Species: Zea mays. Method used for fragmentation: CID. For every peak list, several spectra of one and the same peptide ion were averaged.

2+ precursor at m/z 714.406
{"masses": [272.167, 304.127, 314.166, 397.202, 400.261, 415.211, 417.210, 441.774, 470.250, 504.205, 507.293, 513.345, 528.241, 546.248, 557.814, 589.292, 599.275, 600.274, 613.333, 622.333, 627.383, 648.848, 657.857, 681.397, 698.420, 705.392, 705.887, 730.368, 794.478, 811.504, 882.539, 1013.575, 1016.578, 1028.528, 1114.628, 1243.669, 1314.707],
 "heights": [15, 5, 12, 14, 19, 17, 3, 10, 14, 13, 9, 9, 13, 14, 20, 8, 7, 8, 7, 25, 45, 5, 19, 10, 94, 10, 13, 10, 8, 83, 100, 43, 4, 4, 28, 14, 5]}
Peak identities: 272.17 is y(2) | 400.26 is y(3) | 513.35 is y(4) | 627.38 is y(5) | 698.42 is y(6) | 811.50 is y(7) | 882.54 is y(8) | 441.77 is y(8)^2 | 1013.58 is y(9) | 507.29 is y(9)^2 | 1114.63 is y(10) | 557.81 is y(10)^2 | 1243.67 is y(11) | 622.33 is y(11)^2 | 1314.71 is y(12) | 657.86 is y(12)^2 | 314.17 is b(3) | 415.21 is b(4) | 546.25 is b(5) | 730.37 is b(7) | 1028.53 is b(10) | 681.40 is y(6)-17 | 794.48 is y(7)-17 | 613.33 is y(11)-18^2 | 648.85 is y(12)-18^2 | 397.20 is b(4)-18 | 528.24 is b(5)-18 | 599.28 is b(6)-18 | 705.39 is p-18^2 | 705.89 is p-17^2 | 304.13 is internal-TMA | 417.21 is internal-TMAL
Plausible peptides: {"LAETMALANLKPR": "near certain, 99%"}
Chemical formula: C62H110N18O18S | Calculated monoisotopic mass: 1426.7966 Da | Matched intensity: 94% | Order taken from the database: P12-R13